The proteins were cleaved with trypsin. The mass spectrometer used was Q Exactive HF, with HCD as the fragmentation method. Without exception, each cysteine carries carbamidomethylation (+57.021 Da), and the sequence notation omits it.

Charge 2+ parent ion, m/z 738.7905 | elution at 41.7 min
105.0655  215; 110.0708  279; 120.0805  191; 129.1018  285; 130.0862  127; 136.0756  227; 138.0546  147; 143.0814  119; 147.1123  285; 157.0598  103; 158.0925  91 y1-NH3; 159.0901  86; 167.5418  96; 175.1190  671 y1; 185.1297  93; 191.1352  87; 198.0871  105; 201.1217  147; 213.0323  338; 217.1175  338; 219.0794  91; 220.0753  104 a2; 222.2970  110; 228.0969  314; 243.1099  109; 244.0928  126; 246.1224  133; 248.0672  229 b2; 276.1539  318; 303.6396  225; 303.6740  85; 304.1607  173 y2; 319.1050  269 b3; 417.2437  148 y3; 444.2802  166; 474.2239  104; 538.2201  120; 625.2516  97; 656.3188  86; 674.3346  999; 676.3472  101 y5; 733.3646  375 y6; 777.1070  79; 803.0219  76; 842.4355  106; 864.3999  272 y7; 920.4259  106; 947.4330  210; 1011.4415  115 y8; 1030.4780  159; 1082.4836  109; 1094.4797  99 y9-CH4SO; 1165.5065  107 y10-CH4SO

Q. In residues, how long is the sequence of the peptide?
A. The peptide is 12 residues long.

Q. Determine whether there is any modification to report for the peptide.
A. Yes. What should be reported: oxidation on M4 and oxidation on M5.

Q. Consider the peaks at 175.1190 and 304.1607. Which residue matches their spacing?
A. Measured gap 129.0417 versus residue mass 129.0426: a match to glutamate (E).

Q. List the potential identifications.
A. SCAM(ox)M(ox)MGCVIER (high)

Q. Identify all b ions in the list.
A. b2 and b3.

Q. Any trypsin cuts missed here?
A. None were missed.

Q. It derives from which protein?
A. Large ribosomal subunit protein mL39 (MRPL39, Q9NYK5, Homo sapiens), residues 145 to 156.

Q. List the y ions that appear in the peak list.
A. y1, y2, y3, y5, y6, y7 and y8.